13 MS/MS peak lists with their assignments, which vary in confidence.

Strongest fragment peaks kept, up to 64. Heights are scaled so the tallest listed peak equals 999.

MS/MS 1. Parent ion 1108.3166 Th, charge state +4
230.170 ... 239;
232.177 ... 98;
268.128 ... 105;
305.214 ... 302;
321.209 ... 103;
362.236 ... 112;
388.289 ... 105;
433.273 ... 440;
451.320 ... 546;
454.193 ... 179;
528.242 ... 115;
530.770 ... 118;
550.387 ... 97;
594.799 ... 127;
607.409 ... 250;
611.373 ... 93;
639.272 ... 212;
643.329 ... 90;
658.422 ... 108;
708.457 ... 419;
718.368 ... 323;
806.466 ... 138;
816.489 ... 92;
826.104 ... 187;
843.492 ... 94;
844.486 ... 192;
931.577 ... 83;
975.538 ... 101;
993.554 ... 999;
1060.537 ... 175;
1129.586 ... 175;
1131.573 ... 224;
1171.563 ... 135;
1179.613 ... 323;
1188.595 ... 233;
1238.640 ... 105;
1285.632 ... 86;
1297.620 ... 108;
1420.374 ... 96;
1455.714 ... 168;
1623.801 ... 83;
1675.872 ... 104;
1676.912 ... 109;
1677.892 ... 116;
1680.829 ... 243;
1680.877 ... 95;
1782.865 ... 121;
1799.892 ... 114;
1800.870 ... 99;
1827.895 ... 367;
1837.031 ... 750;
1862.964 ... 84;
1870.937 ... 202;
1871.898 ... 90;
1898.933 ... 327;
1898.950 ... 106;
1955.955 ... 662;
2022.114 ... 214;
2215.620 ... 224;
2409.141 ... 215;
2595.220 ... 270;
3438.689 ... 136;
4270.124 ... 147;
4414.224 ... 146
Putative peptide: [+304.2071]-GAP[+15.9949]GDRGEAGPP[+15.9949]GPAGFAGPP[+15.9949]GADGQPGAK[+304.2071]GEP[+15.9949]GDTGVK[+304.2071] (70%)
Precursor neutral mass: 4429.237 Da
Assignments:
m/z 268.13: internal GPP[+15.9949]
m/z 305.21: cleaved tag
m/z 362.24: b_1
m/z 433.27: b_2
m/z 451.32: y_1
m/z 454.19: internal PP[+15.9949]GAD
m/z 530.77: b_8++
m/z 550.39: y_2
m/z 594.80: b_10++
m/z 607.41: y_3
m/z 643.33: b_11++
m/z 658.42: internal PGAK[+304.2071]
m/z 708.46: y_4
m/z 718.37: b_5
m/z 806.47: y_10++
m/z 844.49: internal PGAK[+304.2071]GE
m/z 975.54: y_7-H2O
m/z 993.55: y_7
m/z 1060.54: b_8
m/z 1131.57: b_9
m/z 1171.56: b_10-NH3
m/z 1179.61: y_9
m/z 1188.60: b_10
m/z 1297.62: b_26++
m/z 1455.71: b_13
m/z 1623.80: b_15
m/z 1680.83: b_16
m/z 1799.89: a_17
m/z 1827.90: b_17
m/z 1837.03: y_13
m/z 1870.94: a_18
m/z 1898.93: b_18
m/z 1955.96: b_19
m/z 2022.11: y_15
m/z 2215.62: precursor++
m/z 2409.14: b_24

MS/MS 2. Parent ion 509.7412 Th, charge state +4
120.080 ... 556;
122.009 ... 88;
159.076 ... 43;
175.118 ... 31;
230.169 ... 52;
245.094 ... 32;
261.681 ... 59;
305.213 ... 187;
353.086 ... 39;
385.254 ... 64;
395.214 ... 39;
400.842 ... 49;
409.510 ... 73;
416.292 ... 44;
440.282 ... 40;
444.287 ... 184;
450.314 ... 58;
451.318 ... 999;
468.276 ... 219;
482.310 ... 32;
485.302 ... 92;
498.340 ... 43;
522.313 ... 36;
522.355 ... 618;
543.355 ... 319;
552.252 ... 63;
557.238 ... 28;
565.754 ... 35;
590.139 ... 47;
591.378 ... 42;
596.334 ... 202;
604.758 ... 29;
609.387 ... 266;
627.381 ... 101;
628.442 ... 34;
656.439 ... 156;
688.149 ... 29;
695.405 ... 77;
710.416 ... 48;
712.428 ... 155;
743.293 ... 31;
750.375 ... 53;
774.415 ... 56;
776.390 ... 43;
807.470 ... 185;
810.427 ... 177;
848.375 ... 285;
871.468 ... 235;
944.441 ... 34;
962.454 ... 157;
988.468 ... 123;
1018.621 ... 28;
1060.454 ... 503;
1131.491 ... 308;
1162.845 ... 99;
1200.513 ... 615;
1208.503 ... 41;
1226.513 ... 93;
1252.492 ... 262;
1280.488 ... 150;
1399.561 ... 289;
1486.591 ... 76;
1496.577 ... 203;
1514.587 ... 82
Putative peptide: [+304.2071]-YQVDPDAC[+45.9877]FSAK[+304.2071] with a calcium ion in place of two protons (+37.947 Da) (unlocalised) (40%)
Precursor neutral mass: 2034.936 Da
Assignments:
m/z 120.08: imm. F
m/z 159.08: internal SA
m/z 261.68: y_2++
m/z 305.21: cleaved tag
m/z 440.28: a_1
m/z 451.32: y_1
m/z 468.28: b_1
m/z 522.36: y_2
m/z 591.38: y_3-H2O
m/z 596.33: b_2
m/z 604.76: y_8-H2O++
m/z 609.39: y_3
m/z 695.41: b_3
m/z 810.43: b_4
m/z 1060.45: b_6
m/z 1131.49: b_7
m/z 1208.50: y_8-H2O
m/z 1226.51: y_8
m/z 1252.49: a_8
m/z 1280.49: b_8
m/z 1486.59: a_10
m/z 1496.58: b_10-H2O
m/z 1514.59: b_10

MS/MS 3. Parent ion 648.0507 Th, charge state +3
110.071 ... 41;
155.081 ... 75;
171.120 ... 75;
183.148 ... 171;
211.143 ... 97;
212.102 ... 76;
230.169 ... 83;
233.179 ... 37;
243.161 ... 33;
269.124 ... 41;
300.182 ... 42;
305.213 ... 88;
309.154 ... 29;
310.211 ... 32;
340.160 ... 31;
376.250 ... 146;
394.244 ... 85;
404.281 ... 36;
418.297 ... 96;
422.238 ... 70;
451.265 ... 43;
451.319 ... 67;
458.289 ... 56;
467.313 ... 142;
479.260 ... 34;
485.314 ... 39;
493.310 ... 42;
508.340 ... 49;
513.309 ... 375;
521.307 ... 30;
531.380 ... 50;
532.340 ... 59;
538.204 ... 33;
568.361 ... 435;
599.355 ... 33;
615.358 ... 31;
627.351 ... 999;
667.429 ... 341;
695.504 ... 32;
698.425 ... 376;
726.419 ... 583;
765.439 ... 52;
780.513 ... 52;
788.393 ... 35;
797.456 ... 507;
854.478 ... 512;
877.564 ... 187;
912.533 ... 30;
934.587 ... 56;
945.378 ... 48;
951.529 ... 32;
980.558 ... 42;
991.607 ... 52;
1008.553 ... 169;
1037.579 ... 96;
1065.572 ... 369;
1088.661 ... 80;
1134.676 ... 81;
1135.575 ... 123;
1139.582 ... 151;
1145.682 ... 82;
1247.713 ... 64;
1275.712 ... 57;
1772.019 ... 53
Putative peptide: unidentified
Precursor neutral mass: 1941.130 Da

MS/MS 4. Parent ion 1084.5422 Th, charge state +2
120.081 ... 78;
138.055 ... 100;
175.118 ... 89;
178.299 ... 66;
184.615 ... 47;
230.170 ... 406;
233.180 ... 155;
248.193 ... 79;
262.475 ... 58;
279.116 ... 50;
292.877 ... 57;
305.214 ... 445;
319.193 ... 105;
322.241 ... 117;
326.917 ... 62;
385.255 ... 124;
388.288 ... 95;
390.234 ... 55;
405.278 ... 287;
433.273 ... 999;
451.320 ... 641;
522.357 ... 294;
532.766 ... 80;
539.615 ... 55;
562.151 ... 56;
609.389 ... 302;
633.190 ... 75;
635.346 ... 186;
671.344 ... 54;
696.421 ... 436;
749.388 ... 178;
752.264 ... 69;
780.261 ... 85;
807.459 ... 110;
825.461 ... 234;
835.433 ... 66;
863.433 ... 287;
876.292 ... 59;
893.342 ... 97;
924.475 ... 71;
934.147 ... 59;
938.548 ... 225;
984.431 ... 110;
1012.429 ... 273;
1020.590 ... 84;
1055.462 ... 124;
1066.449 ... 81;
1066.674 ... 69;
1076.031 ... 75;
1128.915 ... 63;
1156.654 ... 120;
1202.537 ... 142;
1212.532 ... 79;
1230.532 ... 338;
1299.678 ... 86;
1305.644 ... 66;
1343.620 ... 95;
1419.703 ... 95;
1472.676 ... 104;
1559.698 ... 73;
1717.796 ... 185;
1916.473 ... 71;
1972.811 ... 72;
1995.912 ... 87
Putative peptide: [+304.2071]-QW[+15.9949]NNC[+45.9877]AFLESSAK[+304.2071] (40%)
Precursor neutral mass: 2167.070 Da
Assignments:
m/z 120.08: imm. F
m/z 305.21: cleaved tag
m/z 405.28: a_1
m/z 433.27: b_1
m/z 451.32: y_1
m/z 522.36: y_2
m/z 609.39: y_3
m/z 635.35: b_2
m/z 696.42: y_4
m/z 749.39: b_3
m/z 807.46: y_5-H2O
m/z 825.46: y_5
m/z 835.43: a_4
m/z 863.43: b_4
m/z 938.55: y_6
m/z 984.43: a_5
m/z 1012.43: b_5
m/z 1066.45: b_6-NH3
m/z 1076.03: precursor-NH3++
m/z 1156.65: y_8
m/z 1202.54: a_7
m/z 1212.53: b_7-H2O
m/z 1230.53: b_7
m/z 1305.64: y_9
m/z 1343.62: b_8
m/z 1419.70: y_10
m/z 1559.70: b_10

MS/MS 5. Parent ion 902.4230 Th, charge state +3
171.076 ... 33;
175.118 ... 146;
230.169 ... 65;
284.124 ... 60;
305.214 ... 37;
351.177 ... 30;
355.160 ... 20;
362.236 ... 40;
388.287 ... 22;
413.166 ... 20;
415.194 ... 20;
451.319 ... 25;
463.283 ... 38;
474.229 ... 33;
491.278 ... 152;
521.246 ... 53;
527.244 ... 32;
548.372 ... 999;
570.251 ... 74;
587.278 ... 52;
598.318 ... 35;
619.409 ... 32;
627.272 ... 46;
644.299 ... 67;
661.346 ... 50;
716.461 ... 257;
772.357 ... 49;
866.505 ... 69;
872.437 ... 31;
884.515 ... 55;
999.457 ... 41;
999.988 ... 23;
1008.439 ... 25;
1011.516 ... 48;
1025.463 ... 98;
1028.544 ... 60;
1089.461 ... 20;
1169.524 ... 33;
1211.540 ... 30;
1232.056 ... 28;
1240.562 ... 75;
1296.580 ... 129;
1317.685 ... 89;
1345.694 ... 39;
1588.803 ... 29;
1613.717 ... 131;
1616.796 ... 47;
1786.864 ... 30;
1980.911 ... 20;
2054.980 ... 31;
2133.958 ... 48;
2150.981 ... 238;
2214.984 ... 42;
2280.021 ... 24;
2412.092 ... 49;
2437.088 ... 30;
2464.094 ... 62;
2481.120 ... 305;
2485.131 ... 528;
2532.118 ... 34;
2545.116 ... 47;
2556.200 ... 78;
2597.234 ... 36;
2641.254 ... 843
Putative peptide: [+304.2071]-GEP[+15.9949]GPGGRP[+15.9949]GFP[+15.9949]GTP[+15.9949]GM[+15.9949]QGP[+15.9949]P[+15.9949]GER (70%)
Precursor neutral mass: 2704.247 Da
Assignments:
m/z 175.12: y_1
m/z 305.21: cleaved tag
m/z 362.24: b_1
m/z 463.28: a_2
m/z 474.23: y_4
m/z 491.28: b_2
m/z 570.25: y_5-NH3
m/z 587.28: y_5
m/z 627.27: y_6-NH3
m/z 644.30: y_6
m/z 661.35: b_4
m/z 772.36: y_7
m/z 872.44: b_7
m/z 1011.52: b_8-NH3
m/z 1025.46: y_10-CH4SO
m/z 1028.54: b_8
m/z 1089.46: y_10
m/z 1296.58: y_13-CH4SO
m/z 1588.80: a_14
m/z 1613.72: y_16-CH4SO
m/z 1616.80: b_14
m/z 1786.86: b_16
m/z 1980.91: y_20-CH4SO
m/z 2054.98: b_19-CH4SO
m/z 2150.98: y_22-CH4SO
m/z 2214.98: y_22
m/z 2280.02: y_23-CH4SO

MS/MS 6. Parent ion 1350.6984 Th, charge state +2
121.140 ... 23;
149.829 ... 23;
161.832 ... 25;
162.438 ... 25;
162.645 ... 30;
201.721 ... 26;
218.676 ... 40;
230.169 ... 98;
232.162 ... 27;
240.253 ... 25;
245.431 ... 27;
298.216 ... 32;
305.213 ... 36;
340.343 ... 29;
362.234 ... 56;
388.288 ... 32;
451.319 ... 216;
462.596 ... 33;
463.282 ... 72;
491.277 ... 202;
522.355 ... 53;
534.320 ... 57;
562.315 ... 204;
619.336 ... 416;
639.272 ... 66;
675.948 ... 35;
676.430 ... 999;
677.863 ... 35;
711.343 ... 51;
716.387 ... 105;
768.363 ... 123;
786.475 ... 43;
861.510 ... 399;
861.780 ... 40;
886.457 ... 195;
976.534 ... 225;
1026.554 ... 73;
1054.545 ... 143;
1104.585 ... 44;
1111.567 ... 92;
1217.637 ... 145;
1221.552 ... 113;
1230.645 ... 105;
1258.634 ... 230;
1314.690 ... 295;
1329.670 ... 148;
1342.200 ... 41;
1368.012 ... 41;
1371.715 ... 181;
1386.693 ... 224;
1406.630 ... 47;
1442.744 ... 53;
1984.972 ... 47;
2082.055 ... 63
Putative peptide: [+304.2071]-GEAGPP[+15.9949]GPAGFAGPP[+15.9949]GADGQPGAK[+304.2071] (75%)
Precursor neutral mass: 2699.382 Da
Assignments:
m/z 305.21: cleaved tag
m/z 362.23: b_1
m/z 451.32: y_1
m/z 463.28: a_2
m/z 491.28: b_2
m/z 522.36: y_2
m/z 534.32: a_3
m/z 562.32: b_3
m/z 619.34: b_4
m/z 676.43: y_4
m/z 716.39: b_5
m/z 861.51: y_6
m/z 886.46: b_7
m/z 976.53: y_7
m/z 1026.55: a_9
m/z 1054.55: b_9
m/z 1104.59: y_9
m/z 1111.57: b_10
m/z 1217.64: y_10
m/z 1230.65: a_11
m/z 1258.63: b_11
m/z 1314.69: y_11
m/z 1329.67: b_12
m/z 1371.72: y_12
m/z 1386.69: b_13
m/z 1442.74: y_13
m/z 2082.06: y_20

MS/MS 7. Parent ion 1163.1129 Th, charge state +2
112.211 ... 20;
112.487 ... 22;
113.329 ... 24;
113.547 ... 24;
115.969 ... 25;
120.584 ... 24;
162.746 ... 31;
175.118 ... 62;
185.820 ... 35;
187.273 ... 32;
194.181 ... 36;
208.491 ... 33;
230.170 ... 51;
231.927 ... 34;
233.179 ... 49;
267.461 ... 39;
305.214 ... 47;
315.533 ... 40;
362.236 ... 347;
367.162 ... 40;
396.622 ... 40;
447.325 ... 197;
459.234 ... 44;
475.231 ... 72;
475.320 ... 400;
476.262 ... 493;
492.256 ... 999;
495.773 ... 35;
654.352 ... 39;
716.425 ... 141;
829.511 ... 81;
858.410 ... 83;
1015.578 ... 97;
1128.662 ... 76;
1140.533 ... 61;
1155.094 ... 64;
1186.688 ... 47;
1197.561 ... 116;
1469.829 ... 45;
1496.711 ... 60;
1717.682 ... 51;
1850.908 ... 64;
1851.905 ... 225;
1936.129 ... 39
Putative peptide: [+304.2071]-GLP[+15.9949]GALGEIGPQGPP[+15.9949]GDPGFR (35%) or [+304.2071]-GLP[+15.9949]GALGEIGPQGPPGDP[+15.9949]GFR (35%)
Same sequence; the site is what is uncertain.
Precursor neutral mass: 2324.211 Da
Assignments for the first candidate:
m/z 175.12: y_1
m/z 305.21: cleaved tag
m/z 362.24: b_1
m/z 447.33: a_2
m/z 459.23: y_4-NH3
m/z 475.32: b_2
m/z 476.26: y_4
m/z 716.43: b_5
m/z 829.51: b_6
m/z 858.41: y_8
m/z 1015.58: b_8
m/z 1128.66: b_9
m/z 1140.53: y_11
m/z 1197.56: y_12
m/z 1496.71: y_15
m/z 1850.91: y_19

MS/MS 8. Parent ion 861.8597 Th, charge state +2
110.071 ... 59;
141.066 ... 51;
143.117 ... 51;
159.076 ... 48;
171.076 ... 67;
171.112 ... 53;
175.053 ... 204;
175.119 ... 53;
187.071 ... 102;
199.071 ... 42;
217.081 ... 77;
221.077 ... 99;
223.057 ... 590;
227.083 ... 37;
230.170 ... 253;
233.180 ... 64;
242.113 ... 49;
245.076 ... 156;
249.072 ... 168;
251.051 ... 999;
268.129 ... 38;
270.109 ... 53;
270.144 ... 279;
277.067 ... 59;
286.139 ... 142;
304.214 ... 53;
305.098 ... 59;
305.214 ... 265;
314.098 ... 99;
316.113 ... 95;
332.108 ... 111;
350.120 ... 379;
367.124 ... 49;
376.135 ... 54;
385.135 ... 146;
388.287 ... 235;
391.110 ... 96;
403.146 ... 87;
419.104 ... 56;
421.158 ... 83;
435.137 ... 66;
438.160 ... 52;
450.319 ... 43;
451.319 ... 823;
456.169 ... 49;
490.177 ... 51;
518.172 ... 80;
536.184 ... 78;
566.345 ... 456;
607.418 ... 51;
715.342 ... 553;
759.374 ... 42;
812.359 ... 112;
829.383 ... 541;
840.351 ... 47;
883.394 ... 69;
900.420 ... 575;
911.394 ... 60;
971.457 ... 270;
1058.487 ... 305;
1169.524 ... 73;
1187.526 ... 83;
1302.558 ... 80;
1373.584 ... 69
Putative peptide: TC[+45.9877]VADESAANC[+45.9877]DK[+304.2071] (90%)
From protein: Albumin (Alb, P07724) | Precursor neutral mass: 1721.705 Da
Assignments:
m/z 141.07: internal SA-H2O
m/z 143.12: internal VA-CO
m/z 159.08: internal SA
m/z 171.11: internal VA
m/z 187.07: internal AD
m/z 199.07: internal ES-H2O
m/z 217.08: internal ES
m/z 221.08: internal C[+45.9877]V-CO
m/z 223.06: a_2
m/z 245.08: internal DE
m/z 249.07: internal C[+45.9877]V
m/z 251.05: b_2
m/z 286.14: internal VAD
m/z 305.21: cleaved tag
m/z 316.11: internal ADE
m/z 332.11: b_3-H2O
m/z 350.12: b_3
m/z 403.15: b_4-H2O
m/z 421.16: b_4
m/z 435.14: internal C[+45.9877]VAD
m/z 451.32: y_1
m/z 518.17: b_5-H2O
m/z 536.18: b_5
m/z 566.35: y_2
m/z 715.34: y_3
m/z 812.36: y_4-NH3
m/z 829.38: y_4
m/z 883.39: y_5-NH3
m/z 900.42: y_5
m/z 971.46: y_6
m/z 1058.49: y_7
m/z 1169.52: y_8-H2O
m/z 1187.53: y_8
m/z 1302.56: y_9
m/z 1373.58: y_10

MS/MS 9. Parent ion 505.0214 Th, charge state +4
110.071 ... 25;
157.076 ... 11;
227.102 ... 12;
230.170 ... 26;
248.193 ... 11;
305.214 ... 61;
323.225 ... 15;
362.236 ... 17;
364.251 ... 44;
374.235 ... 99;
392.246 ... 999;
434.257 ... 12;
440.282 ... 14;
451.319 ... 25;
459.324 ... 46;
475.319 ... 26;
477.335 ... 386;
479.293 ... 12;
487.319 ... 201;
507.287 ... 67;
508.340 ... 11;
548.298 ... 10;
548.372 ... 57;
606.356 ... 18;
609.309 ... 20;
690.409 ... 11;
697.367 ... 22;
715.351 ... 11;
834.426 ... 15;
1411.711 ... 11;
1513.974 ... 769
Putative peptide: [+304.2071]-W[+15.9949]VPEITHHC[+45.9877]PK[+304.2071] (40%)
Precursor neutral mass: 2016.056 Da
Assignments:
m/z 110.07: imm. H
m/z 305.21: cleaved tag
m/z 451.32: y_1
m/z 479.29: a_1
m/z 507.29: b_1
m/z 548.37: y_2
m/z 606.36: b_2
m/z 697.37: y_3
m/z 834.43: y_4
m/z 1411.71: y_9

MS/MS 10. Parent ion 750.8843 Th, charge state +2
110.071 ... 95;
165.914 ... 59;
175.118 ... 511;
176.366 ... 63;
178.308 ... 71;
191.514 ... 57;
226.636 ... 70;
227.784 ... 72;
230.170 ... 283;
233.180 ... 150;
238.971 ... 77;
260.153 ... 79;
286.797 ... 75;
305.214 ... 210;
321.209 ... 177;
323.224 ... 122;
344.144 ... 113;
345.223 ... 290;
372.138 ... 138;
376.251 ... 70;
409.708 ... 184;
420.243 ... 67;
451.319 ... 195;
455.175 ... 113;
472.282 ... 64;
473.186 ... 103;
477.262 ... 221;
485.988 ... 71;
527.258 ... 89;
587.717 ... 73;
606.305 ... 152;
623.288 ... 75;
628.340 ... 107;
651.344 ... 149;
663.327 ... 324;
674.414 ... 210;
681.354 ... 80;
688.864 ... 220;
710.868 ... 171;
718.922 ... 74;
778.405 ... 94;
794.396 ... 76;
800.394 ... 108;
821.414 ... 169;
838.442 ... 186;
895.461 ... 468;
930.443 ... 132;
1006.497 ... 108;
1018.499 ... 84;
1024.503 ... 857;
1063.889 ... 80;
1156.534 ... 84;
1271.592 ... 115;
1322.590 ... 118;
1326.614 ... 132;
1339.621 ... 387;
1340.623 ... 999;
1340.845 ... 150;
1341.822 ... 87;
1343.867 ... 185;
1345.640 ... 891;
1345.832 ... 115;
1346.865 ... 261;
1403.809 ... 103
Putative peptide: [+304.2071]-GDEGPP[+15.9949]GPEGLR (70%)
Precursor neutral mass: 1499.754 Da
Assignments:
m/z 175.12: y_1
m/z 305.21: cleaved tag
m/z 345.22: y_3
m/z 477.26: b_2
m/z 606.31: b_3
m/z 628.34: y_6
m/z 663.33: b_4
m/z 821.41: y_8-NH3
m/z 838.44: y_8
m/z 895.46: y_9
m/z 930.44: b_7
m/z 1006.50: y_10-H2O
m/z 1024.50: y_10
m/z 1156.53: b_9

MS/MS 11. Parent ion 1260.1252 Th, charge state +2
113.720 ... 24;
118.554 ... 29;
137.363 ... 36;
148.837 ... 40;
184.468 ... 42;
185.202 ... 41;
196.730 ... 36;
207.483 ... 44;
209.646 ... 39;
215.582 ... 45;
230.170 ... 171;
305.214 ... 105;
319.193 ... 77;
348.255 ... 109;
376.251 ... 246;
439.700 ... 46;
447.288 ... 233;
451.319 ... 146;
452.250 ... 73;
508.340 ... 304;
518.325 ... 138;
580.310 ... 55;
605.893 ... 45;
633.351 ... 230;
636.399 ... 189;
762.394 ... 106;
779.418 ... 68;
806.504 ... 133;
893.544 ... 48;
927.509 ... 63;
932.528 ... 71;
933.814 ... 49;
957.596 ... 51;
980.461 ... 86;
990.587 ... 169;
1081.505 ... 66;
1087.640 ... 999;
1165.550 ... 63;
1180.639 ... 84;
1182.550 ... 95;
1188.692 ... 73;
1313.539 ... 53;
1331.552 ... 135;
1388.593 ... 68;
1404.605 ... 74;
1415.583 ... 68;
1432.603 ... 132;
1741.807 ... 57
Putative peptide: [+304.2071]-AAADEW[+31.9898]TTC[+45.9877]TPPSGLQGK[+304.2071] (40%)
Precursor neutral mass: 2518.236 Da
Assignments:
m/z 305.21: cleaved tag
m/z 348.26: a_1
m/z 376.25: b_1
m/z 447.29: b_2
m/z 451.32: y_1
m/z 452.25: internal PPSGL
m/z 508.34: y_2
m/z 518.33: b_3
m/z 580.31: internal PPSGLQ
m/z 633.35: b_4
m/z 636.40: y_3
m/z 762.39: b_5
m/z 806.50: y_5
m/z 893.54: y_6
m/z 980.46: b_6
m/z 990.59: y_7
m/z 1081.51: b_7
m/z 1087.64: y_8
m/z 1182.55: b_8
m/z 1188.69: y_9
m/z 1313.54: b_9-H2O
m/z 1331.55: b_9
m/z 1404.61: a_10
m/z 1432.60: b_10

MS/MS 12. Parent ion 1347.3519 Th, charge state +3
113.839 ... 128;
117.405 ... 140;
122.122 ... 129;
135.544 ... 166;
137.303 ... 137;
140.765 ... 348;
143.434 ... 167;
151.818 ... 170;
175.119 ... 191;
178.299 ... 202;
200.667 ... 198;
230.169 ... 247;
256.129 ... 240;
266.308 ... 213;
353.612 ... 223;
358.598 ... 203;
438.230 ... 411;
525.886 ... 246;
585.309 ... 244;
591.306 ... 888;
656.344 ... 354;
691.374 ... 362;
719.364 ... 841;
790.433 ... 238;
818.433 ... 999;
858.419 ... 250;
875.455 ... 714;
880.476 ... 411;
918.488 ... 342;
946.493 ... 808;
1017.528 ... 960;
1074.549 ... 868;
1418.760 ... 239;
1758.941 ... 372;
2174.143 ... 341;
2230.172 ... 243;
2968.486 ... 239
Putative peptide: no peptide assigned
Precursor neutral mass: 4039.034 Da

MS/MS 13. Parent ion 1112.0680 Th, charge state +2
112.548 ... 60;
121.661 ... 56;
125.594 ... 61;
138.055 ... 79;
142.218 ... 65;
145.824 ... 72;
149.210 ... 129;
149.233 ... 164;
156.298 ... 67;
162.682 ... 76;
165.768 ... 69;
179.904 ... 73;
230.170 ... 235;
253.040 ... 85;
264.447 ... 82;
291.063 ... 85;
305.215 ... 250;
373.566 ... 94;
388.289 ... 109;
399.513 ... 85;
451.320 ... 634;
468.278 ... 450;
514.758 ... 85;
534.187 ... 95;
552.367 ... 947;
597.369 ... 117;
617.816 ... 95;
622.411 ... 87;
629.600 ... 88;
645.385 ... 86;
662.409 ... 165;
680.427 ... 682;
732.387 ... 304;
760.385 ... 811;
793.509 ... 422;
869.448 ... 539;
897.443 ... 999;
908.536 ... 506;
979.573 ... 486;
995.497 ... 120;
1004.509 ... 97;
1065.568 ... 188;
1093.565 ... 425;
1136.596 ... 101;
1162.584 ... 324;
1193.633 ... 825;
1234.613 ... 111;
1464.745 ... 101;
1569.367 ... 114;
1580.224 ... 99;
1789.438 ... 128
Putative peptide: [+304.2071]-YEYHPVC[+45.9877]ADLQTK[+304.2071] via the M+2 peak (90%)
From protein: MICOS complex subunit Mic19 (Chchd3, Q9CRB9) | Precursor neutral mass: 2222.121 Da (M+2 peak)
Assignments:
m/z 305.22: cleaved tag
m/z 451.32: y_1
m/z 468.28: b_1
m/z 552.37: y_2
m/z 662.41: y_3-H2O
m/z 680.43: y_3
m/z 732.39: a_3
m/z 760.39: b_3
m/z 793.51: y_4
m/z 869.45: a_4
m/z 897.44: b_4
m/z 908.54: y_5
m/z 979.57: y_6
m/z 1065.57: a_6
m/z 1093.57: b_6

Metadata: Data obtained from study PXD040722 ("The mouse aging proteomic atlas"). Taxon: Mus musculus. Proteins were cut into peptides with trypsin. Spectrometer: Orbitrap Fusion Lumos.